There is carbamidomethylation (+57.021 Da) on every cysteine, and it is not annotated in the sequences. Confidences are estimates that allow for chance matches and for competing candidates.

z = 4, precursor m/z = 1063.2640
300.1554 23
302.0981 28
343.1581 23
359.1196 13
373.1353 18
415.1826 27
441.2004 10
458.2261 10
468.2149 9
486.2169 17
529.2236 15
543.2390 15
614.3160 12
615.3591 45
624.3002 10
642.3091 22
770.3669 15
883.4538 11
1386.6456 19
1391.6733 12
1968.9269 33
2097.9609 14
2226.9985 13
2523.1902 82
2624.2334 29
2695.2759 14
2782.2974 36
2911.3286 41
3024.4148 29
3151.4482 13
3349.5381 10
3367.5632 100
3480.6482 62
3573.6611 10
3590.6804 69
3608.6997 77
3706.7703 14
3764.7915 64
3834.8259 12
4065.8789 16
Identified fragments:
* 3367.5632 = y30
* 2523.1902 = y22
* 3608.6997 = y32
* 3590.6804 = y32-H2O
* 3764.7915 = y34
* 3480.6482 = y31
* 615.3591 = y5
* 2911.3286 = y26
* 2782.2974 = y25
* 1968.9269 = y17
* 2624.2334 = y23
* 3024.4148 = y27
* 302.0981 = int. ADD
* 415.1826 = b4
* 343.1581 = int. DAGV
* 300.1554 = b3
* 642.3091 = b7
* 1386.6456 = y12
* 373.1353 = int. ADDA
* 486.2169 = b5
* 4065.8789 = y37
* 543.2390 = b6
* 770.3669 = b8
* 2097.9609 = y18
* 2695.2759 = y24
* 3706.7703 = b35
* 359.1196 = int. DDAG
* 2226.9985 = y19
* 1391.6733 = y25^2+
* 614.3160 = a7
* 883.4538 = b9
* 624.3002 = b7-H2O
* 458.2261 = a5
* 3349.5381 = y30-H2O
* 468.2149 = b5-H2O
Peptide: LADDAGVQLSQQLESATPAKEEPAREEPTAEEEDALQQR
Est. probability: 0.99
Chemical formula: C176H285N51O71 | Calculated monoisotopic mass: 4249.0258 Da | Matched intensity: 95% | Cleavages seen: 20 of 38 | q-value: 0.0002 | Species: Verticillium dahliae | Neutral mass: 4249.027 Da

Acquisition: Sample origin: Verticillium dahliae JR2. Recorded for this sample: strain: JR2; material: mycelium; medium: potato dextrose medium; time: 5 days growth; extract: GFP-Trap pull-down eluate. Digestion was done with trypsin. The instrument used was Q Exactive HF. Where isotope peaks gave a fragment's charge, it was converted to its singly charged m/z.